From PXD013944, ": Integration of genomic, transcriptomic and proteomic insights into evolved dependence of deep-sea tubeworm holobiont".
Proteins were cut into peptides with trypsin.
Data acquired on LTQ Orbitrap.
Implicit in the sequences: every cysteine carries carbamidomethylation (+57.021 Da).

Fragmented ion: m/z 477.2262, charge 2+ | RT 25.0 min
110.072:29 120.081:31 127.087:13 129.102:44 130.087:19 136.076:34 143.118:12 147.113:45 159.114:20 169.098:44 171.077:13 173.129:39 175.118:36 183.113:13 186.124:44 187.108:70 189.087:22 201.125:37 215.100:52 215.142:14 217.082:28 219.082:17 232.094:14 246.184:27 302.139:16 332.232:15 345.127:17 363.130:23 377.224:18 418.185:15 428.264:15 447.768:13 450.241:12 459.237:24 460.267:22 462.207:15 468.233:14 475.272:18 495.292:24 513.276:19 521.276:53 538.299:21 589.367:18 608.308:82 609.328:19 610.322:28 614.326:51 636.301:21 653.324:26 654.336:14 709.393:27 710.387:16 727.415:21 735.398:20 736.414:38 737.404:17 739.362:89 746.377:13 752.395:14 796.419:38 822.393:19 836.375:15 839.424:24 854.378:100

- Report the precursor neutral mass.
  Neutral mass = 2 × (m/z − 1.00728) = 952.438 Da.

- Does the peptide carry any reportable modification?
  No, none.

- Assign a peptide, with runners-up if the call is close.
  VDMSGSMVK
Confidence: high, 99%
Other contenders: none

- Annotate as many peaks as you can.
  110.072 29 n/a
120.081 31 n/a
127.087 13 n/a
129.102 44 y1-18
130.087 19 y1-17
136.076 34 n/a
143.118 12 n/a
147.113 45 y1
159.114 20 n/a
169.098 44 n/a
171.077 13 n/a
173.129 39 n/a
175.118 36 n/a
183.113 13 n/a
186.124 44 n/a
187.108 70 a2
189.087 22 n/a
201.125 37 n/a
215.100 52 b2
215.142 14 n/a
217.082 28 n/a
219.082 17 n/a
232.094 14 SGS internal
246.184 27 y2
302.139 16 n/a
332.232 15 n/a
345.127 17 n/a
363.130 23 n/a
377.224 18 y3
418.185 15 n/a
428.264 15 n/a
447.768 13 n/a
450.241 12 n/a
459.237 24 n/a
460.267 22 n/a
462.207 15 n/a
468.233 14 n/a
475.272 18 n/a
495.292 24 n/a
513.276 19 n/a
521.276 53 y5
538.299 21 n/a
589.367 18 n/a
608.308 82 y6
609.328 19 n/a
610.322 28 n/a
614.326 51 n/a
636.301 21 n/a
653.324 26 n/a
654.336 14 n/a
709.393 27 n/a
710.387 16 n/a
727.415 21 n/a
735.398 20 n/a
736.414 38 n/a
737.404 17 n/a
739.362 89 y7
746.377 13 n/a
752.395 14 n/a
796.419 38 n/a
822.393 19 n/a
836.375 15 y8-18
839.424 24 n/a
854.378 100 y8

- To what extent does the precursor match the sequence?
  From the calculated m/z, 477.2252, an error of +2.2 ppm follows.

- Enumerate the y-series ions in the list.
  y1, y2, y3, y5, y6, y7 and y8.